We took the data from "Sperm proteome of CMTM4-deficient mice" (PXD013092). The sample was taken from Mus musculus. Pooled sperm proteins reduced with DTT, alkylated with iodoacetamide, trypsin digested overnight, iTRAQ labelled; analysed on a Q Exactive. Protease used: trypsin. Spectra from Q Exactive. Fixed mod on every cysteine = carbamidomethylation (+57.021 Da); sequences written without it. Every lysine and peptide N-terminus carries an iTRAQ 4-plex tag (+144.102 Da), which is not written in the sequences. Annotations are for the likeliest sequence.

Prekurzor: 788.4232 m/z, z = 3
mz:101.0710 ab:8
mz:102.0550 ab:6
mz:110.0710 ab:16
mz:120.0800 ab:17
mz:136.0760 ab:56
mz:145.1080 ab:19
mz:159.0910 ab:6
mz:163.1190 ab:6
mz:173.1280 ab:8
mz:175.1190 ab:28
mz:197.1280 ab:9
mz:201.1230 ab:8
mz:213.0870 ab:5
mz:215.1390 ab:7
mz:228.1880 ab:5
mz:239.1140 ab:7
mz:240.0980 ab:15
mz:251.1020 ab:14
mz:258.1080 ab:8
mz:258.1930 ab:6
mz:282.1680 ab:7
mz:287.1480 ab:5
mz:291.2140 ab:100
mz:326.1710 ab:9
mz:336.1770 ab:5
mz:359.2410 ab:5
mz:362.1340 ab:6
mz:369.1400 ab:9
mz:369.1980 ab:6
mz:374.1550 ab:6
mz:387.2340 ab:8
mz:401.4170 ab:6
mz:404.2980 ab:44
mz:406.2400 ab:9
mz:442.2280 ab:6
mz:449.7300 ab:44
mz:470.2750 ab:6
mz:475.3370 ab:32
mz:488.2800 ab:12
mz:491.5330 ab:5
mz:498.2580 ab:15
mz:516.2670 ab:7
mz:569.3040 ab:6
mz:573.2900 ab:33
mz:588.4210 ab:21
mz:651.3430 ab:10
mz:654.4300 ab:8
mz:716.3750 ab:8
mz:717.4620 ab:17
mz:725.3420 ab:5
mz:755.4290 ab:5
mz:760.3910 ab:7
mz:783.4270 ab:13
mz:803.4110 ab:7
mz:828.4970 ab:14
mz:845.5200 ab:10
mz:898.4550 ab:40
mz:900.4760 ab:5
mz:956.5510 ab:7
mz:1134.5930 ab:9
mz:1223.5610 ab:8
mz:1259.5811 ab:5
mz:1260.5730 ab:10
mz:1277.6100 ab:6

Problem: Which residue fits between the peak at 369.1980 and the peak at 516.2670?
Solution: The observed gap, 147.0690, agrees with the residue mass of phenylalanine (F), 147.0684.

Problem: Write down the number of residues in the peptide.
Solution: Its length is 18 residues.

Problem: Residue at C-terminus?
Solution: Lysine, symbol K.

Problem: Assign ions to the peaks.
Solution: 291.21: y1 | 404.30: y2 | 475.34: y3 | 588.42: y4 | 717.46: y5 | 845.52: y6 | 282.17: b1 | 369.20: b2 | 516.27: b3 | 573.29: b4 | 287.15: b4²⁺ | 783.43: b6 | 898.46: b7 | 449.73: b7²⁺ | 828.50: y6-NH3 | 956.55: y7-NH3 | 498.26: b3-H2O | 1259.58: b10-H2O | 488.28: a3 | 755.43: a6 | 173.13: SL-CO internal | 201.12: SL internal | 240.10: QE-H2O internal | 258.11: QE internal | 326.17: PLD internal | 442.23: QELA internal | 101.07: imm. Q | 102.06: imm. E | 110.07: imm. H | 120.08: imm. F | 136.08: imm. Y | 145.11: whole tag

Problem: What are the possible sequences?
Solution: HSFGPLDYESLQQELALK, probability 99%

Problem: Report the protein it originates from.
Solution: Isoform 2 of Glutaminase kidney isoform, mitochondrial (Gls, D3Z7P3-2), residues 556 to 573.

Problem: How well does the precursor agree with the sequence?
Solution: That is an error of +2.8 ppm, since the calculated m/z is 788.4210.